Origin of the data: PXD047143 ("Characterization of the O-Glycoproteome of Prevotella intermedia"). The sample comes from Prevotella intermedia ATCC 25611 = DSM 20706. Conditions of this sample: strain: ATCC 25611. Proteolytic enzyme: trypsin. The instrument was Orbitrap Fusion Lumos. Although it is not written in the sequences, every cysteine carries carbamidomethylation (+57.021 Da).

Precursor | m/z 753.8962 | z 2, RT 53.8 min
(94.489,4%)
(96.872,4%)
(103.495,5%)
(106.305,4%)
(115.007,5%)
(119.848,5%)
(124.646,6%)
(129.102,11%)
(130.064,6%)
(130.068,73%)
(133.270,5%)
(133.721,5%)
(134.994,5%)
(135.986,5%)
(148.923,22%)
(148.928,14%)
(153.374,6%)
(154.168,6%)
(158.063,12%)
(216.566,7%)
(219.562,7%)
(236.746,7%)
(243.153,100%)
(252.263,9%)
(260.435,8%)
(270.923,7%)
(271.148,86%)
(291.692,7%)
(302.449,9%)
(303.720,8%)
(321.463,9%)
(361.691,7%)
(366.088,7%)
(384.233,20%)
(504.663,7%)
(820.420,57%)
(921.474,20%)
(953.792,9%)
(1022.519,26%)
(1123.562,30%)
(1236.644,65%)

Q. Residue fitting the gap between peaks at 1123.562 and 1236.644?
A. The gap equals 113.082 and corresponds to leucine or isoleucine (L/I), which has a residue mass of 113.084.

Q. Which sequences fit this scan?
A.
- [Delta:H(2)C(2)]-MILTTTPNIEGYK - 85%

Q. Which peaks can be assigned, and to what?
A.
- 129.102: y(1)-H2O
- 130.068: a(1)
- 158.063: b(1)
- 243.153: a(2)
- 271.148: b(2)
- 384.233: b(3)
- 820.420: y(7)
- 921.474: y(8)
- 1022.519: y(9)
- 1123.562: y(10)
- 1236.644: y(11)

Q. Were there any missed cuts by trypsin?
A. There are none.

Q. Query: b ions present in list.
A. b1, b2 and b3.

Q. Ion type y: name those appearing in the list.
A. y7, y8, y9, y10 and y11.